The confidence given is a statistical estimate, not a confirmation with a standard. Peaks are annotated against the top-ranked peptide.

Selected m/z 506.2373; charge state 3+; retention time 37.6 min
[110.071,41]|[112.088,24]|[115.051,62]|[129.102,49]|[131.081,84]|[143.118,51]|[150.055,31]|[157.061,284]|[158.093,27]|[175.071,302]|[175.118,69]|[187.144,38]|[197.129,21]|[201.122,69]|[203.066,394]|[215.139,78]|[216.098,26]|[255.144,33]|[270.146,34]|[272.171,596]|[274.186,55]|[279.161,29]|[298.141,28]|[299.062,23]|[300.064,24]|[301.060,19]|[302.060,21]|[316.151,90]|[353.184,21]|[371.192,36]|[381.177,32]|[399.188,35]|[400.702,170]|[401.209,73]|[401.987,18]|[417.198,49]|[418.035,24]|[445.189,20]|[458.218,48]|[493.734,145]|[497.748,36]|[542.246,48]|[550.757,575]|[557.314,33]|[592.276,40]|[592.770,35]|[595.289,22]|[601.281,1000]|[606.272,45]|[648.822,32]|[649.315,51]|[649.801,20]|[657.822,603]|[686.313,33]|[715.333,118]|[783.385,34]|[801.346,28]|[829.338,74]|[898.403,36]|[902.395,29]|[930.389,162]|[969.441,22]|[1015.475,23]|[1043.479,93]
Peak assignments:
y1	175.118
y2	272.171
y3	401.209
y4	557.314
y4 2+	279.161
y6 2+	400.702
y7 2+	458.218
y8 2+	493.734
y9 2+	550.757
y10 2+	601.281
y11 2+	657.822
y12 2+	715.333
b2	203.066
b3	316.151
b4	417.198
y1-NH3	158.093
y2-NH3	255.144
y7-NH3	898.403
y8-NH3	969.441
y9-NH3 2+	542.246
y10-H2O 2+	592.276
y10-NH3 2+	592.770
y11-H2O 2+	648.822
y11-NH3 2+	649.315
b3-H2O	298.141
b4-H2O	399.188
a2	175.071
LT-CO internal	187.144
LT-H2O internal	197.129
LT internal	215.139
TN internal	216.098
immonium R-NH3	112.088
ID: SDLTNADNEREPR
Confidence in the match: 99%
Next best: none
Chemical formula: C59H97N21O26
Monoisotopic mass: 1515.6914 Da
Mass error: -0.9 ppm
Intensity explained: 75%
Backbone bonds with an ion: 11 of 12
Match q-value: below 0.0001
Protein: Ribosome maturation factor RimP (rimP, Q1MN36)
Observed mass: 1515.690 Da
Order not shown by the fragments: N8-E9

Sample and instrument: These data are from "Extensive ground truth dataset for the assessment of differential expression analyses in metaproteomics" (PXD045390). Digestion: trypsin. MS/MS on Orbitrap Exploris 480, fragmentation by HCD.